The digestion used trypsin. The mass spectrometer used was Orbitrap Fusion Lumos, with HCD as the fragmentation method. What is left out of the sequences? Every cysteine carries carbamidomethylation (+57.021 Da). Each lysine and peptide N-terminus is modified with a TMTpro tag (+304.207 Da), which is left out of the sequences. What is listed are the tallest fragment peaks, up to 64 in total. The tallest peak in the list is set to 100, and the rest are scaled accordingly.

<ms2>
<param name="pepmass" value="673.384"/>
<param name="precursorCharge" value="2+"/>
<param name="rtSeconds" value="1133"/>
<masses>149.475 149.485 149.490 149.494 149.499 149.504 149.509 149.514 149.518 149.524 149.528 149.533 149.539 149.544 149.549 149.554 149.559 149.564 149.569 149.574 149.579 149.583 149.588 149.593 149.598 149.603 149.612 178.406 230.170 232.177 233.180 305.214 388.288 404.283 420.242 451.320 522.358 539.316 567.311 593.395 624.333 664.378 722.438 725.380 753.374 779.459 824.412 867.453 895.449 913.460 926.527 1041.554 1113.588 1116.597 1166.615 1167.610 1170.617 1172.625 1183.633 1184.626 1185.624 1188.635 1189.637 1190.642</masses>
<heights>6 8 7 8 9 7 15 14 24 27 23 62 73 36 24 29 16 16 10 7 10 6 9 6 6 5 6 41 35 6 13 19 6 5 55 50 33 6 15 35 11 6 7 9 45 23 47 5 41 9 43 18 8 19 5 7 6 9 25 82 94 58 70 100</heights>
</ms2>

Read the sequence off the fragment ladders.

At charge 2+, a precursor m/z of 673.384 gives a neutral mass of 1344.753 Da.

y series, read from the C-terminus, starting from water plus a proton (19.018):
y1 451.320: +432.302 = K(+304.21)
y2 522.358: +71.038 = A
y3 593.395: +71.037 = A
y4 722.438: +129.043 = E
y5 779.459: +57.021 = G
y6 926.527: +147.068 = F
Last y ion to whole peptide (MH+): 419.23 = D with the terminal +304.21

Starting from a proton (1.007), the b series reads from the N-terminus:
b1 420.242: +419.235 = D with the terminal +304.21
b2 567.311: +147.069 = F
b3 624.333: +57.022 = G
b4 753.374: +129.041 = E
b5 824.412: +71.038 = A
b6 895.449: +71.037 = A
What remains between the final b ion and the whole peptide (MH+, less water)? 432.30 = K(+304.21)

The matched sequence, DFGEAAK, has a theoretical mass of 1344.753 Da.

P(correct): 99%
Marked peaks: 305.214 (tag ion); 420.242 (b_1); 451.320 (y_1); 522.358 (y_2); 539.316 (a_2); 567.311 (b_2); 593.395 (y_3); 624.333 (b_3); 664.378 (precursor-18^2); 722.438 (y_4); 725.380 (a_4); 753.374 (b_4); 779.459 (y_5); 824.412 (b_5); 867.453 (a_6); 895.449 (b_6); 926.527 (y_6)